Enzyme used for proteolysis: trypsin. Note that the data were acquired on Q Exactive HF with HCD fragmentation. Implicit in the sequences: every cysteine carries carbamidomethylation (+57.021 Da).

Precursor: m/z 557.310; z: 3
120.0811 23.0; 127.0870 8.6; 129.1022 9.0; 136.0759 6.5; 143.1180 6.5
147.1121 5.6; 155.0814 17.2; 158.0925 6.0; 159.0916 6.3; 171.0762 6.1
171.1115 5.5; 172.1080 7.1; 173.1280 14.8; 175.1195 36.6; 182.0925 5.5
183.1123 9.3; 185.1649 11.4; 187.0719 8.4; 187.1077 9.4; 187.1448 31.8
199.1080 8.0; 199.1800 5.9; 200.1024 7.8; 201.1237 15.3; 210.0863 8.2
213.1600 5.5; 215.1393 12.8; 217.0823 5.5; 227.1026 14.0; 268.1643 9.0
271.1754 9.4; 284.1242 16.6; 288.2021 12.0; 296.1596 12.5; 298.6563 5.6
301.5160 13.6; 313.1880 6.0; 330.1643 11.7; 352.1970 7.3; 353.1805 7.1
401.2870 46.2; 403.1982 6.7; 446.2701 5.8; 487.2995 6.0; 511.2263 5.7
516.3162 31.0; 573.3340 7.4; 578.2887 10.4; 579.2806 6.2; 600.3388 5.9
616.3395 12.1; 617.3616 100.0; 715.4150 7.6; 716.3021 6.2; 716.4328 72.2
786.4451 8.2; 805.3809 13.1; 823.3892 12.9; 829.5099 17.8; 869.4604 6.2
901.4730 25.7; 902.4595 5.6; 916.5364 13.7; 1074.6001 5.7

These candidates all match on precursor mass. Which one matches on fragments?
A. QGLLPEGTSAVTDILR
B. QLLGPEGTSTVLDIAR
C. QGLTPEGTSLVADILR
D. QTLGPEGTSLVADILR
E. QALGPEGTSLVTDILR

Final answer: E, QALGPEGTSLVTDILR.

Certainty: 99%
Fragment assignments:
mz,ion
127.09,internal GP-CO
143.12,internal LG-CO
155.08,internal GP
158.09,y(1)-NH3
171.11,internal LG
172.11,a(2)
173.13,internal SL-CO
175.12,y(1)
182.09,b(2)-H2O
183.11,internal SL-H2O
185.16,internal LV-CO
187.07,internal EG
199.11,internal PE-CO
200.10,b(2)
201.12,internal SL
213.16,internal LV
217.08,internal TD
227.10,internal PE
268.16,internal LGP
271.18,y(2)-NH3
284.12,internal GPE
288.20,y(2)
296.16,b(3)-NH3
313.19,b(3)
330.16,internal TDI
352.20,b(4)-H2O
353.18,b(4)-NH3
401.29,y(3)
516.32,y(4)
578.29,b(6)-H2O
579.28,b(6)-NH3
600.34,y(5)-NH3
617.36,y(5)
716.43,y(6)
823.39,b(9)-H2O
829.51,y(7)
916.54,y(8)
1074.60,y(10)